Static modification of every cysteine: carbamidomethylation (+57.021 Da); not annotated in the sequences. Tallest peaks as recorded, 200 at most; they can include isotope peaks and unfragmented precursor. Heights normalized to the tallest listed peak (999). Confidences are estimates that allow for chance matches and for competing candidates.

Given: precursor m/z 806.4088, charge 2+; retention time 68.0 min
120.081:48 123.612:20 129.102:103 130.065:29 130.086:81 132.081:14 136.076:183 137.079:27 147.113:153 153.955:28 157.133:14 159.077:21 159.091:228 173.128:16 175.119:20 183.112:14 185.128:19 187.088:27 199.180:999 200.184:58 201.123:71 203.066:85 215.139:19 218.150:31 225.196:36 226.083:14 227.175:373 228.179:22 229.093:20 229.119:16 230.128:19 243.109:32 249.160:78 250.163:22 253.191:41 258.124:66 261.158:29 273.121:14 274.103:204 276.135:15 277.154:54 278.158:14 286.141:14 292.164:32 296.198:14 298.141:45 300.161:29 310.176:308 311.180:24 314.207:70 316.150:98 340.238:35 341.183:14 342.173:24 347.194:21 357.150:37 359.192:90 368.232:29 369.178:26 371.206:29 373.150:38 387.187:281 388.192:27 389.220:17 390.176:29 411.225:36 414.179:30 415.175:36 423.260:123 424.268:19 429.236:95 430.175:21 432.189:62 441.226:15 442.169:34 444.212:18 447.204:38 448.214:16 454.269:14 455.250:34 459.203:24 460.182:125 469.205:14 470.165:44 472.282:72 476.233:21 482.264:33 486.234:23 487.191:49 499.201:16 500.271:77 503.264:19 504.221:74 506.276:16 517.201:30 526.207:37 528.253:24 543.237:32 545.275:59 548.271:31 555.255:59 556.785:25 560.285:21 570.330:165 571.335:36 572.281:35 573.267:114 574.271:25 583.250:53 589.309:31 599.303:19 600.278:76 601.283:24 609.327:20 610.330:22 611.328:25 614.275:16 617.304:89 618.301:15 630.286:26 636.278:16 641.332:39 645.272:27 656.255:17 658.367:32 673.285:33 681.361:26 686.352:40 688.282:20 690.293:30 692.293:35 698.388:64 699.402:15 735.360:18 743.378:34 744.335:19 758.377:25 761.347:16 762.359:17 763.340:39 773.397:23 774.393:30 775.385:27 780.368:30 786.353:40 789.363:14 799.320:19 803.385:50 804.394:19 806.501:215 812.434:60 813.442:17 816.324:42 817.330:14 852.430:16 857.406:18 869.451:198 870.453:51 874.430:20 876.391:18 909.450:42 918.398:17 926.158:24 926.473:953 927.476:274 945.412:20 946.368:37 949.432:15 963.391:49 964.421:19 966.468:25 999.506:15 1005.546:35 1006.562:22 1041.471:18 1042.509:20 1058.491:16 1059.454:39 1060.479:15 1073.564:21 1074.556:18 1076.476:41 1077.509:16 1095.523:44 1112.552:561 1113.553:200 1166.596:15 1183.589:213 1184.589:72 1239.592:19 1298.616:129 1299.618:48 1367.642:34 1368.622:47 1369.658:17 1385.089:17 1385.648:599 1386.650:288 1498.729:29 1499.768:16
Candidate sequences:
1) IISDAWGGNQFIYK, almost certain
Formula: C76H110N18O21; Explained intensity: 71%; Protein match: Hydrolase of alpha-beta family (PBR_0987, D8DXD9); Protein positions: 301-314; Protein's organism: Segatella baroniae; Neutral mass: 1610.803 Da
Annotated peaks:
a(2)	199.180
y(8)	926.473
y(12)	1385.648
y(9)	1112.552
b(2)	227.175
y(2)	310.176
y(12) iso1	1386.650
internal ISDA	387.187
y(8) iso1	927.476
immonium W	159.091
y(10)	1183.589
internal SDA	274.103
y(9) iso1	1113.553
y(7)	869.451
immonium Y	136.076
y(4)	570.330
y(1)	147.113
y(11)	1298.616
internal SDAW	460.182
y(3)	423.260
y(1)-H2O	129.102
internal ISD	316.150
b(4)	429.236
internal SD	203.066
y(1)-NH3	130.086
internal IY-CO	249.160
b(5)	500.271
y(10) iso1	1184.589
internal IS	201.123
b(3)	314.207
internal AW	258.124
y(5)	698.388
y(6)	812.434
a(2) iso1	200.184
internal IY	277.154
y(7) iso1	870.453
immonium F	120.081
y(11) iso1	1299.618
y(12)-NH3	1368.622
internal ISD-H2O	298.141
y(9)-NH3	1095.523
y(8)-NH3	909.450
b(6)	686.352
internal DAW	373.150
internal GGNQ	357.150
internal WGGN	415.175
b(4)-H2O	411.225
y(4) iso1	571.335
y(12)-H2O	1367.642
b(7)	743.378
b(5)-H2O	482.264
internal NQ	243.109
y(2)-H2O	292.164
y(9)-NH3 2+	548.271
internal FI	261.158
internal NQF	390.176
y(13)	1498.729
immonium Y iso1	137.079
internal ISDA iso1	388.192
y(5)-NH3	681.361
y(9) 2+	556.785
y(2) iso1	311.180
internal IY-CO iso1	250.163
b(2) iso1	228.179
internal DAWG	430.175
internal GGN	229.093
internal NQFI	503.264
internal AW-CO	230.128
internal QFI	389.220
y(6) iso1	813.442
y(7)-NH3	852.430
internal IS-CO	173.128
internal QF	276.135
internal IY iso1	278.158
b(3)-H2O	296.198
internal IS-H2O	183.112

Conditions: The material is from Segatella baroniae B14. Sample details: strain: B14; material: cells; medium: M2-B. Peptides were produced with trypsin as the protease. MS/MS on Q Exactive HF, fragmentation by HCD.